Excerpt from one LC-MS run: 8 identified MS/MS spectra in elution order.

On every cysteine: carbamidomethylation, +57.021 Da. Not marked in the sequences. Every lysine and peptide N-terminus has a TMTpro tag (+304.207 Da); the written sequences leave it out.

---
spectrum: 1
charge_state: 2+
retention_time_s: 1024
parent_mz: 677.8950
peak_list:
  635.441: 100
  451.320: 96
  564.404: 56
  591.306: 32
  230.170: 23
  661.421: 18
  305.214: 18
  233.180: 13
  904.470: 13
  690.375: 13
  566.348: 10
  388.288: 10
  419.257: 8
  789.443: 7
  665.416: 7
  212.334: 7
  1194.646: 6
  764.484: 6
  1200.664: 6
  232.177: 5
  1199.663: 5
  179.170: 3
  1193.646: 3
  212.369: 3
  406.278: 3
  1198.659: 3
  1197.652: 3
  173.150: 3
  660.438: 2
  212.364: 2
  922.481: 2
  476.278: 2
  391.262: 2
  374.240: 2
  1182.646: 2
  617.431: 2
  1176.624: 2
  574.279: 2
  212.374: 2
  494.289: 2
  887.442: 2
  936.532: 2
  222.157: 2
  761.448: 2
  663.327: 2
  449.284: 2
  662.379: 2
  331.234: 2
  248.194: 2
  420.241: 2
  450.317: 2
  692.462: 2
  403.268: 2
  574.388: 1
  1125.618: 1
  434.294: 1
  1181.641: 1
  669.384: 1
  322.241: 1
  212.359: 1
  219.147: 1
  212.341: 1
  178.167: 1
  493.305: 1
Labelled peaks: 305.214 (cleaved tag), 391.262 (a1), 419.257 (b1), 434.294 (y1-NH3), 451.320 (y1), 476.278 (b2), 566.348 (y2), 574.279 (b3-NH3), 591.306 (b3), 662.379 (a4), 665.416 (y3), 669.384 (precursor-NH3++), 690.375 (b4), 761.448 (a5), 764.484 (y4), 789.443 (b5), 887.442 (b6-NH3), 904.470 (b6), 936.532 (y6)
ID: NGDVVDK (99%)
Calculated monoisotopic mass: 1353.7749 Da
Error: +0.4 ppm
Explained intensity: 42%
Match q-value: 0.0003
Measured neutral mass: 1353.775 Da

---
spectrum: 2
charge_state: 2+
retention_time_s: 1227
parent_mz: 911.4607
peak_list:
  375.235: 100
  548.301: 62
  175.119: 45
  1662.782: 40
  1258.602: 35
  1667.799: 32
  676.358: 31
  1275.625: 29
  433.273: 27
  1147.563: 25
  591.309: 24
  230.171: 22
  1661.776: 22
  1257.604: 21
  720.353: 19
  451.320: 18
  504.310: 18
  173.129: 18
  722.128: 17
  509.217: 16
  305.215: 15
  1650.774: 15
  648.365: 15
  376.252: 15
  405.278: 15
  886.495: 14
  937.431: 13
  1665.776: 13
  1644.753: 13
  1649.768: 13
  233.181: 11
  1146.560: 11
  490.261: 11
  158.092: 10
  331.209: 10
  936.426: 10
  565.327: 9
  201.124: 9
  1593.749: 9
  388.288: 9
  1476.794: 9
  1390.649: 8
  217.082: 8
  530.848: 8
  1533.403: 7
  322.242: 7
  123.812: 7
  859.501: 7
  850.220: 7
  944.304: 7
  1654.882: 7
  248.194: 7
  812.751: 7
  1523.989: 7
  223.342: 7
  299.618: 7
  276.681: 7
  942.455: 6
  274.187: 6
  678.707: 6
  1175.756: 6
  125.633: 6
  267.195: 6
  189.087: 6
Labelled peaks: 158.092 (y1-NH3), 173.129 (int. LS-CO), 175.119 (y1), 189.087 (int. SE-CO), 201.124 (int. LS), 217.082 (int. SE), 274.187 (y2), 305.215 (cleaved tag), 375.235 (y3), 405.278 (a1), 433.273 (b1), 490.261 (y4), 548.301 (b2), 591.309 (y5), 648.365 (a3), 676.358 (b3), 720.353 (y6), 886.495 (b5), 936.426 (y8), 1146.560 (y10), 1257.604 (y11-NH3)
ID: QDQPLSEETDTVR (99%)
Calculated monoisotopic mass: 1820.9077 Da
Error: -0.5 ppm
Explained intensity: 46%
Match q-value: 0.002
Measured neutral mass: 1820.907 Da

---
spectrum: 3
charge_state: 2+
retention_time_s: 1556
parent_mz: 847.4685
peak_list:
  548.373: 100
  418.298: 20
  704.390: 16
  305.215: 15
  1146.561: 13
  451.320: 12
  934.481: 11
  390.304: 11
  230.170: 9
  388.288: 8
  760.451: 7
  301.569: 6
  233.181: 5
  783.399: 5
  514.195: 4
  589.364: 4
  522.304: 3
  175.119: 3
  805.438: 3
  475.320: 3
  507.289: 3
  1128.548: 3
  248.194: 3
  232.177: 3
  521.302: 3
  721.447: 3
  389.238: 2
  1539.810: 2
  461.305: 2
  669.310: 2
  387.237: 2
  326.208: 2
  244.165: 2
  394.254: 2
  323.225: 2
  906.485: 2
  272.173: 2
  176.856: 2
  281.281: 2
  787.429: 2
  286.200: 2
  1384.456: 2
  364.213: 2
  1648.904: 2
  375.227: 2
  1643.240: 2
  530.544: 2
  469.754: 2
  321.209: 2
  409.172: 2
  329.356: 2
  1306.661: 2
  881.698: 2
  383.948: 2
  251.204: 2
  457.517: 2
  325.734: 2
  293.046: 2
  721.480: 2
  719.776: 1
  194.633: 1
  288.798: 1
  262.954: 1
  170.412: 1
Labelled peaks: 305.215 (cleaved tag), 390.304 (a1), 418.298 (b1), 451.320 (y1), 475.320 (b2), 548.373 (y2), 589.364 (b3), 704.390 (b4), 760.451 (y4), 787.429 (b5-H2O), 805.438 (b5), 906.485 (a6), 934.481 (b6), 1128.548 (b8-H2O), 1146.561 (b8)
ID: IGNDTEPDPK (99%)
Calculated monoisotopic mass: 1692.9180 Da
Error: +2.6 ppm
Explained intensity: 64%
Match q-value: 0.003
Measured neutral mass: 1692.922 Da

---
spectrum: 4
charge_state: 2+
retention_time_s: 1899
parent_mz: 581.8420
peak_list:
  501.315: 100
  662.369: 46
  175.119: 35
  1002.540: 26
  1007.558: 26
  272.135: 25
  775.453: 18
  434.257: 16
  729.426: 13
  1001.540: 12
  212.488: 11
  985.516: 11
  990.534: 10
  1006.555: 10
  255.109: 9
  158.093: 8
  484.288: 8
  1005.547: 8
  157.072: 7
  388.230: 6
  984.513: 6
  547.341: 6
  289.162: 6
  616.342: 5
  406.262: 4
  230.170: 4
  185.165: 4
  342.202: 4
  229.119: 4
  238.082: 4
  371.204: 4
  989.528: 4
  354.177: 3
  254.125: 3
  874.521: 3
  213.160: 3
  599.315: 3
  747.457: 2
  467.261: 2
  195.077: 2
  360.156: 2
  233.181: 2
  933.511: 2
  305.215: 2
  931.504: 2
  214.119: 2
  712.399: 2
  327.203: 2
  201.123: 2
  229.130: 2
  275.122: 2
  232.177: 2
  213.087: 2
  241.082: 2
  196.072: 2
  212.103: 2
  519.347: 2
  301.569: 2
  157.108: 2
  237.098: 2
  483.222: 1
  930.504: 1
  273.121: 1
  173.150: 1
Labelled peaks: 157.108 (y1-H2O), 158.093 (y1-NH3), 175.119 (y1), 185.165 (int. LV-CO), 201.123 (int. ID-CO), 213.160 (int. LV), 214.119 (int. VN), 229.119 (int. ID), 272.135 (y2-NH3), 289.162 (y2), 305.215 (cleaved tag), 327.203 (int. LVN), 342.202 (int. IDL), 371.204 (y3-NH3), 388.230 (y3), 406.262 (a1), 434.257 (b1), 484.288 (y4-NH3), 501.315 (y4), 519.347 (a2), 547.341 (b2), 599.315 (y5-NH3), 616.342 (y5), 662.369 (b3), 712.399 (y6-NH3), 729.426 (y6), 747.457 (a4), 775.453 (b4), 874.521 (b5)
ID: EIDLVNR (99%)
Calculated monoisotopic mass: 1161.6678 Da
Error: +1.4 ppm
Explained intensity: 64%
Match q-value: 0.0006
Measured neutral mass: 1161.669 Da

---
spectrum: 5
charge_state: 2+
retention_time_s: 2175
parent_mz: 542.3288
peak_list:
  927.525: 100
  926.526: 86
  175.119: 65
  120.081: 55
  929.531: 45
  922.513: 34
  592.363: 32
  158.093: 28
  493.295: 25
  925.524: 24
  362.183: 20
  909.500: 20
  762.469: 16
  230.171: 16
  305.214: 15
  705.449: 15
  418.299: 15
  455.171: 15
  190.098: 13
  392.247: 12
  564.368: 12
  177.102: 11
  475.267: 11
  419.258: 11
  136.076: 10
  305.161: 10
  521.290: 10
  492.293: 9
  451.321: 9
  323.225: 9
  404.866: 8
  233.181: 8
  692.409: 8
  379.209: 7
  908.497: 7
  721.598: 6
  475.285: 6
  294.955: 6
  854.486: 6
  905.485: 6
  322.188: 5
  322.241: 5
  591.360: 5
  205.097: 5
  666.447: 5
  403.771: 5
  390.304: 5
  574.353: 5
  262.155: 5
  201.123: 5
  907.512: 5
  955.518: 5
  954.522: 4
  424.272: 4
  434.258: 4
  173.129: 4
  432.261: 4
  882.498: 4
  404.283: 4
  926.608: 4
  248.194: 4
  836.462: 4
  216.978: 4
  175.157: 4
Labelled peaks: 120.081 (imm F), 158.093 (y1-NH3), 175.119 (y1), 305.161 (y2-NH3), 305.214 (cleaved tag), 322.188 (y2), 362.183 (y3-NH3), 379.209 (y3), 392.247 (b1), 475.267 (y4-NH3), 475.285 (b2-H2O), 492.293 (y4), 493.295 (b2), 564.368 (a3), 574.353 (b3-H2O), 591.360 (y5), 592.363 (b3), 692.409 (y6), 705.449 (b4), 762.469 (b5)
ID: STVLGFR (99%)
Calculated monoisotopic mass: 1082.6409 Da
Error: +2.0 ppm
Explained intensity: 39%
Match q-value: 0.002
Measured neutral mass: 1082.643 Da

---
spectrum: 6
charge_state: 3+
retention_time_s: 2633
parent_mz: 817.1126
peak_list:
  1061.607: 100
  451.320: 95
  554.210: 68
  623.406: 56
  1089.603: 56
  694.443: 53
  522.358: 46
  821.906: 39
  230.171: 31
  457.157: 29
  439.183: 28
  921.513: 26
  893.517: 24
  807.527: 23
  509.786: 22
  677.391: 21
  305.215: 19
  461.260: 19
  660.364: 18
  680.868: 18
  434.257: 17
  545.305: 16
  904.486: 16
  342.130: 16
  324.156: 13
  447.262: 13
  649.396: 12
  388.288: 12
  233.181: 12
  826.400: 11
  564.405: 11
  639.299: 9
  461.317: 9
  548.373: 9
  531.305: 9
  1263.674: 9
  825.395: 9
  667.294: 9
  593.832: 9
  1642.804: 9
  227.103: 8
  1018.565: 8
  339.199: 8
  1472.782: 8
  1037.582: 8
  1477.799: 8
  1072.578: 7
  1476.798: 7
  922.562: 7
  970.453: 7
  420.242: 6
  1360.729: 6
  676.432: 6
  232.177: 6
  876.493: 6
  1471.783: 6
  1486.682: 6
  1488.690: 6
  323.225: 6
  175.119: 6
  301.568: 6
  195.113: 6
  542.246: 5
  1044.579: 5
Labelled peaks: 195.113 (int. PP), 227.103 (int. EP), 305.215 (cleaved tag), 324.156 (int. PPE), 339.199 (b3++), 342.130 (int. PED), 439.183 (int. PPED), 451.320 (y1), 457.157 (int. PEDD), 461.260 (b5++), 461.317 (b1), 509.786 (b6++), 522.358 (y2), 545.305 (b7++), 554.210 (int. PPEDD), 593.832 (b8++), 623.406 (y3), 649.396 (a3), 660.364 (b3-NH3), 667.294 (int. PPEDDI), 676.432 (y4-H2O), 677.391 (b3), 680.868 (y10++), 694.443 (y4), 807.527 (y5), 821.906 (b12++), 893.517 (a5), 904.486 (b5-NH3), 921.513 (b5), 922.562 (y6), 1018.565 (b6), 1037.582 (y7), 1061.607 (a7), 1072.578 (b7-NH3), 1089.603 (b7), 1263.674 (y9), 1360.729 (y10), 1642.804 (b12)
ID: RSEPFPAPPEDDIATAK (99%)
Calculated monoisotopic mass: 2448.3146 Da
Error: +0.6 ppm
Explained intensity: 80%
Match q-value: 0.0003
Measured neutral mass: 2448.316 Da

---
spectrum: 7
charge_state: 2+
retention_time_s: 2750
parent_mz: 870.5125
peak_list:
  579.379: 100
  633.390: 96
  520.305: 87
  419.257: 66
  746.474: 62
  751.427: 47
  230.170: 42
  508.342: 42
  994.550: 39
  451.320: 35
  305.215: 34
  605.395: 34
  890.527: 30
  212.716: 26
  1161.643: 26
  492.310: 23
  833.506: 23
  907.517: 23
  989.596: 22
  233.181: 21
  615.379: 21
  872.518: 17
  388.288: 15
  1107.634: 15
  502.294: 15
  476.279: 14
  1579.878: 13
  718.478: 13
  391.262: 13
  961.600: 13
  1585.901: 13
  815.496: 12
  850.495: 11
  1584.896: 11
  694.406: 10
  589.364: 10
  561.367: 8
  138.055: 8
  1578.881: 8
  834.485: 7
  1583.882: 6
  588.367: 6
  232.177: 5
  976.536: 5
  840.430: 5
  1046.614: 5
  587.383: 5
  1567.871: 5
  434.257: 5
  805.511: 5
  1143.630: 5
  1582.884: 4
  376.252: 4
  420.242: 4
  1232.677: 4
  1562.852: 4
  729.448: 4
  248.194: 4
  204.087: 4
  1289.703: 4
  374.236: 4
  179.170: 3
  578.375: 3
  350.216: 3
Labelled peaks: 305.215 (cleaved tag), 391.262 (a1), 419.257 (b1), 451.320 (y1), 492.310 (a2), 502.294 (b2-H2O), 508.342 (y2), 520.305 (b2), 561.367 (y3-H2O), 579.379 (y3), 605.395 (a3), 615.379 (b3-H2O), 633.390 (b3), 694.406 (y4), 718.478 (a4), 729.448 (b4-NH3), 746.474 (b4), 751.427 (y5), 805.511 (a5), 815.496 (b5-H2O), 833.506 (b5), 850.495 (y6), 872.518 (b6-H2O), 890.527 (b6), 907.517 (y7), 961.600 (a7), 976.536 (y8-H2O), 989.596 (b7), 994.550 (y8), 1046.614 (b8), 1107.634 (y9), 1143.630 (b9-H2O), 1161.643 (b9), 1232.677 (b10), 1289.703 (b11)
ID: NTLLSGVGDAGK (99%)
Calculated monoisotopic mass: 1739.0074 Da
Error: +1.7 ppm
Explained intensity: 79%
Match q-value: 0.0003
Measured neutral mass: 1739.010 Da

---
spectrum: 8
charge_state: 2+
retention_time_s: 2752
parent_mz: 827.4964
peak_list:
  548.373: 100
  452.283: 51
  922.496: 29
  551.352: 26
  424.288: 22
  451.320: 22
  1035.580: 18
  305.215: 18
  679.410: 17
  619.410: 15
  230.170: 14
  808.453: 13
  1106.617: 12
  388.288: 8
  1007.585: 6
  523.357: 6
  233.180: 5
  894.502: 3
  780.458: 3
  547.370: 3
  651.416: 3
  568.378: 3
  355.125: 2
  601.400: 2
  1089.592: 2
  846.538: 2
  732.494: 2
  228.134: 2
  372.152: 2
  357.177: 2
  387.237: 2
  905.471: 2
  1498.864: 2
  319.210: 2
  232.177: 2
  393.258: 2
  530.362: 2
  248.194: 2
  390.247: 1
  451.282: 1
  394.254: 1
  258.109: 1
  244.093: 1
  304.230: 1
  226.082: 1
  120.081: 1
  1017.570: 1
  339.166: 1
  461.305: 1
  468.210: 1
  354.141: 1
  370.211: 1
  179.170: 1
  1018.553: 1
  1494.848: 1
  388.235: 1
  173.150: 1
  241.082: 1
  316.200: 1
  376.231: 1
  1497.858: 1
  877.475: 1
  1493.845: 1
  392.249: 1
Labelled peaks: 120.081 (imm F), 226.082 (int. EN-H2O), 228.134 (int. VQ), 244.093 (int. EN), 258.109 (int. QE), 305.215 (cleaved tag), 339.166 (int. VQE-H2O), 354.141 (int. QEN-H2O), 357.177 (int. VQE), 372.152 (int. QEN), 424.288 (a1), 451.320 (y1), 452.283 (b1), 523.357 (a2), 530.362 (y2-H2O), 548.373 (y2), 551.352 (b2), 601.400 (y3-H2O), 619.410 (y3), 651.416 (a3), 679.410 (b3), 732.494 (y4), 780.458 (a4), 808.453 (b4), 846.538 (y5), 894.502 (a5), 905.471 (b5-NH3), 922.496 (b5), 1007.585 (a6), 1017.570 (b6-H2O), 1018.553 (b6-NH3), 1035.580 (b6), 1089.592 (b7-NH3), 1106.617 (b7)
ID: FVQENLAPK (99%)
Calculated monoisotopic mass: 1652.9747 Da
Error: +2.2 ppm
Explained intensity: 85%
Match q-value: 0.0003
Measured neutral mass: 1652.978 Da

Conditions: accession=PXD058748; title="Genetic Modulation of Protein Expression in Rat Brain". Sampled organism(s): Rattus norvegicus. Conditions of this sample: material: whole brain. Enzyme: trypsin. The measurements used Orbitrap Fusion as the mass spectrometer and HCD for fragmentation.